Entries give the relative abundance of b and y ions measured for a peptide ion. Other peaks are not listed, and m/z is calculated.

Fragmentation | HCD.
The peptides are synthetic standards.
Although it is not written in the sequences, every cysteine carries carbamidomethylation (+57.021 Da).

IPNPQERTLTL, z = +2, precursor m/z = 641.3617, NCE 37
957.54:100% y8
1071.58:28% y9
479.27:17% y8^2
1168.63:13% y10
860.48:9% y7
732.43:9% y6
211.14:8% b2
233.15:7% y2
603.38:7% y5
132.10:6% y1
584.82:5% y10^2
325.19:4% b3
936.49:2% b8
468.75:2% b8^2
536.29:1% y9^2